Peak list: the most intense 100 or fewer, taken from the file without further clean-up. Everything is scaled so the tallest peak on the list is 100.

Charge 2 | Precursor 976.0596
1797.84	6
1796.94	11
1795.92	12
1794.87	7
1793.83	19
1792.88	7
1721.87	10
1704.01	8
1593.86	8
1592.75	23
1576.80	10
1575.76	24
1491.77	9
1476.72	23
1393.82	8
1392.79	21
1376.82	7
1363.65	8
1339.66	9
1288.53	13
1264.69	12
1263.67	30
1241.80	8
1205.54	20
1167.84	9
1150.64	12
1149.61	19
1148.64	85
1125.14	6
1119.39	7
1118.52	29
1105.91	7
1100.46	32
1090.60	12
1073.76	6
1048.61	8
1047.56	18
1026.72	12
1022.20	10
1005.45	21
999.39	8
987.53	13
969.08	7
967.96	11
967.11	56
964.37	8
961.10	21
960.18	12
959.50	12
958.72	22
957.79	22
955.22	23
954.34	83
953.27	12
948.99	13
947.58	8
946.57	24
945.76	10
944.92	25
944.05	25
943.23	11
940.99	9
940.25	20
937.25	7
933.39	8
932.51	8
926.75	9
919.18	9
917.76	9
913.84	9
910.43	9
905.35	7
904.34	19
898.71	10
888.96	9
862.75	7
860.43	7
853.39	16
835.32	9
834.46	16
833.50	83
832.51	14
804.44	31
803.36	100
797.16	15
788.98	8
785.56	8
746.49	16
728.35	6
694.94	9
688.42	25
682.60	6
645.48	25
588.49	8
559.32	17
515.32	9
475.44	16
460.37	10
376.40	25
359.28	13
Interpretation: (tmt)-ETVEDTTISTGLVK(tmt) (prob. 99%)
Modified residues: a TMT 6/10/11-plex tag on the N-terminus and a TMT 6/10/11-plex tag on K14
Formula: C79[13C]8H149N17[15N]2O30
Mass error: +6.1 ppm
Intensity explained: 55%
Bond coverage: 13 of 13
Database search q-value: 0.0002
Species: Mus musculus
Precursor neutral mass: 1950.105 Da
Residues whose order the peaks leave open: none
Assigned peaks: 475.44: y2+, 588.49: y3+, 645.48: y4+, 746.49: y5+, 833.50: y6+, 946.57: y7+, 1047.56: y8+, 1148.64: y9+, 1263.67: y10+, 1392.79: y11+, 1491.77: y12+, 1592.75: y13+, 797.16: y13++, 559.32: b3+, 688.42: b4+, 803.36: b5+, 904.34: b6+, 1005.45: b7+, 1118.52: b8+, 1205.54: b9+, 1363.65: b11+, 1476.72: b12+, 1575.76: b13+, 728.35: y5-H2O+, 987.53: b7-H2O+, 1100.46: b8-H2O+, 1288.53: b10-H2O+, 359.28: b1+ or y1-NH3+, 967.11: prec-H2O++, 804.44: b5+ 13C, 834.46: y6+ 13C, 905.35: b6+ 13C, 947.58: y7+ 13C, 1048.61: y8+ 13C, 1119.39: b8+ 13C, 1149.61: y9+ 13C, 1264.69: y10+ 13C, 1393.82: y11+ 13C, 1576.80: b13+ 13C, 1593.86: y13+ 13C

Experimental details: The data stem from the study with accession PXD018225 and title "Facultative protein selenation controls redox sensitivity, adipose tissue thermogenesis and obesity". Source species: Mus musculus. Proteolysis was carried out with trypsin. The peptide ions were fragmented by CID; the mass spectrometer was LTQ Orbitrap Velos. Low-resolution MS/MS; allow 0.5 m/z on fragment masses.